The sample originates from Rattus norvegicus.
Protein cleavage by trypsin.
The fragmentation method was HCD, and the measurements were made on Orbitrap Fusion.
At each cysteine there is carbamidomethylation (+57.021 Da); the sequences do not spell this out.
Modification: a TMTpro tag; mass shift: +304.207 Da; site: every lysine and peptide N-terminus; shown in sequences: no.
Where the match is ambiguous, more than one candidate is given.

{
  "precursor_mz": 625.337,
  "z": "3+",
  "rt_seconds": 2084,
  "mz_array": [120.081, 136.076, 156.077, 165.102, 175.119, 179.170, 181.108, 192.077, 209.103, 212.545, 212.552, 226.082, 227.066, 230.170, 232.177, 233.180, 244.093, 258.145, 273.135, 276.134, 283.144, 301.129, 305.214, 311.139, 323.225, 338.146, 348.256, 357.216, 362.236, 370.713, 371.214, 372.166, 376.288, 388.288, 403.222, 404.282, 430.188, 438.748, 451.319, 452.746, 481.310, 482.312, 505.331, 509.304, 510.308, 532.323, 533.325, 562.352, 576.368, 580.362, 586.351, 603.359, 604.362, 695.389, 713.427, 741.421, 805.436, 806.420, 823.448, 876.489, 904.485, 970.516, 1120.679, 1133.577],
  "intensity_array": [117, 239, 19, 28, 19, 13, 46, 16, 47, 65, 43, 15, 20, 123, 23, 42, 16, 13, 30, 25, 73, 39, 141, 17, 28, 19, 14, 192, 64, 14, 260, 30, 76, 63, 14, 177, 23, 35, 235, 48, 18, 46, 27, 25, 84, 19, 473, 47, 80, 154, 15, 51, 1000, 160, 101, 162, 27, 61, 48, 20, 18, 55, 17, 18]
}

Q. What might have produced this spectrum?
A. VEAHYFQDEK (high)

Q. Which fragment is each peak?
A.
* 604.362 = b(3)
* 533.325 = b(2)
* 371.214 = b(4)++
* 136.076 = Imm-Y
* 451.319 = y(1)
* 404.282 = b(1)
* 741.421 = b(4)
* 695.389 = y(3)
* 580.362 = y(2)
* 305.214 = tag ion
* 120.081 = Imm-F
* 713.427 = a(4)
* 576.368 = a(3)
* 376.288 = a(1)
* 283.144 = int YF-CO
* 806.420 = y(4)-NH3
* 970.516 = y(5)
* 823.448 = y(4)
* 452.746 = b(5)++
* 209.103 = int AH
* 562.352 = y(2)-H2O
* 181.108 = int AH-CO
* 301.129 = int HY
* 273.135 = int HY-CO
* 372.166 = int AHY
* 505.331 = a(2)
* 805.436 = y(4)-H2O
* 276.134 = int FQ
* 876.489 = a(5)
* 338.146 = int EAH
* 1133.577 = y(6)
* 904.485 = b(5)
* 311.139 = int YF
* 244.093 = int QD
* 586.351 = b(3)-H2O
* 403.222 = y(4)-H2O++

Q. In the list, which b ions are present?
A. b1, b2, b3, b4 and b5.

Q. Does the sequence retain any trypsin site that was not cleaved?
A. It has none.

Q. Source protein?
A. Secretion regulating guanine nucleotide exchange factor (Sergef, A0A8I6AL11), residues 257 to 266.

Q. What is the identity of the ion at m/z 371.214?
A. That peak, m/z 371.214, is b(4)++: the first 4 residues (VEAH), charge 2+.